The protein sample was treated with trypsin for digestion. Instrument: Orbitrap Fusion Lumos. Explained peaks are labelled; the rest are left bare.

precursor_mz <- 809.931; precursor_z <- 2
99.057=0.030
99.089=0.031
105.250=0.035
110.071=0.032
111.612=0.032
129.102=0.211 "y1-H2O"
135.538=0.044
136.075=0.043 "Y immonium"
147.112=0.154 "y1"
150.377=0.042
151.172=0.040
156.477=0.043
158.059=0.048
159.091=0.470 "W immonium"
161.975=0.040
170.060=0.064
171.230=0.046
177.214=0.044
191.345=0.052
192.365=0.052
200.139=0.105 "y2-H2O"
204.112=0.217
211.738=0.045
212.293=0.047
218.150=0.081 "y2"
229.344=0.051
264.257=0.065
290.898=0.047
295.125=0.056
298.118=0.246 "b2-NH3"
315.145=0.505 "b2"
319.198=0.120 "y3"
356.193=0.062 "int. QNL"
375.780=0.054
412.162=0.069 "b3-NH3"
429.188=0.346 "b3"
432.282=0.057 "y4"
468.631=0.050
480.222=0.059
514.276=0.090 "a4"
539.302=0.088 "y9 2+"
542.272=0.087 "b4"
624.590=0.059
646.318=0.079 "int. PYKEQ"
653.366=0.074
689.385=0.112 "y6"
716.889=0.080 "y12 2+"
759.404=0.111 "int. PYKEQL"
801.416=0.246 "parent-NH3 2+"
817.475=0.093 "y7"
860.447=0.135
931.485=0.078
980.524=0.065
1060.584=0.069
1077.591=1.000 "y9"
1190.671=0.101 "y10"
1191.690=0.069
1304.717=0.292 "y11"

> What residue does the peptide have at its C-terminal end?
Lysine (K).

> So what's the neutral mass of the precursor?
The neutral mass is 1617.847 Da, from (m/z − 1.00728) × 2.

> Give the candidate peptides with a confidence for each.
  WQNLPYKEQLTAK: 99%

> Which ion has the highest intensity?
m/z 1077.591 is assigned as y9, that is, the last 9 residues (PYKEQLTAK), charge 1+.